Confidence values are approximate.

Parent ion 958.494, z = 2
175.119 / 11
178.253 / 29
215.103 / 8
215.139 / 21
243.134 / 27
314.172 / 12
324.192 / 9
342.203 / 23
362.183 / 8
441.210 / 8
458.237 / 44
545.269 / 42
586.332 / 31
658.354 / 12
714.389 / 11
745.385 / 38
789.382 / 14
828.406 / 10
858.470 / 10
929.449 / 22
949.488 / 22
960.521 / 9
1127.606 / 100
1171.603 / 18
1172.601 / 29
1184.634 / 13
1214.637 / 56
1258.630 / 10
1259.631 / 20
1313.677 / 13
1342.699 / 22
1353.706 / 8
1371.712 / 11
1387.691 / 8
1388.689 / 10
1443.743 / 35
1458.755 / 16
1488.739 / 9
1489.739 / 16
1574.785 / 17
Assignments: 1127.606 [y11], 1214.637 [y12], 458.237 [y4], 545.269 [y5], 745.385 [y7], 1443.743 [y14], 243.134 [b2], 342.203 [b3], 949.488 [prec-H2O^2], 1342.699 [y13], 215.139 [a2], 1171.603 [b11], 1574.785 [y15], 1458.755 [b14], 789.382 [b7], 658.354 [y6], 175.119 [y1], 1371.712 [b13], 858.470 [y8], 1258.630 [b12], 324.192 [b3-H2O], 1353.706 [b13-H2O], 441.210 [y4-NH3]
Likeliest peptide: EIVMTQSPATLSLSPGER, 99%
Chemical formula: C81H138N22O29S | Theoretical neutral mass: 1914.9721 Da | Backbone bonds with an ion: 12 of 17 | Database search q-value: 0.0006 | Protein: Immunoglobulin kappa variable 3D-7 (IGKV3D-7, A0A0C4DH55) | Neutral mass: 1914.973 Da | Residues whose order the peaks leave open: E1-I2, P8-T10, P15-E17

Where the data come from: The material is from Homo sapiens. Plasma IgG purified, heat-denatured, reduced (DTT), alkylated (IAA), trypsin-digested by filter-aided digestion without glycopeptide enrichment; nanoLC-MS/MS on Orbitrap Fusion Lumos with EThcD-sceHCD, EThcD or sceHCD fragmentation. Conditions of this sample: material: blood plasma IgG; clinical group: healthy control. Enzymatic digestion was performed using trypsin. These are HCD spectra acquired on Orbitrap Fusion Lumos.